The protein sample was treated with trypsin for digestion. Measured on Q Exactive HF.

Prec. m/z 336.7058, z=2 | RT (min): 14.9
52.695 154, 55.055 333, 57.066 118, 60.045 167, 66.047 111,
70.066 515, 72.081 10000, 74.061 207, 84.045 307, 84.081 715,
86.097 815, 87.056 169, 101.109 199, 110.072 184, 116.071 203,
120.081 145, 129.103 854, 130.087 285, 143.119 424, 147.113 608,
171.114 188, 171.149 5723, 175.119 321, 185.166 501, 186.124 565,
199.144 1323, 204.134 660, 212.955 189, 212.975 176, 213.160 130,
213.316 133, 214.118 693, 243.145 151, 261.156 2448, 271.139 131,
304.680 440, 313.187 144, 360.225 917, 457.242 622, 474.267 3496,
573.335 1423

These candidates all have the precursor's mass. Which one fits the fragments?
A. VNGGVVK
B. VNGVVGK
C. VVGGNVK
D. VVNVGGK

D
Matched b and y ions by option: 4 for A, 5 for B, 6 for C and 8 for D.

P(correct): 0.99
Fragment assignments: 72.081 = imm(V) | 171.149 = a(2)+ | 474.267 = y(5)+ | 261.156 = y(3)+ | 573.335 = y(6)+ | 199.144 = b(2)+ | 360.225 = y(4)+ | 129.103 = y(1)-H2O+ | 84.081 = imm(K-NH3) | 214.118 = int(VN) | 204.134 = y(2)+ | 457.242 = y(5)-NH3+ | 147.113 = y(1)+ | 186.124 = y(2)-H2O+ | 130.087 = y(1)-NH3+ | 101.109 = imm(K) | 87.056 = imm(N) | 243.145 = y(3)-H2O+ | 313.187 = b(3)+ | 271.139 = int(NVG)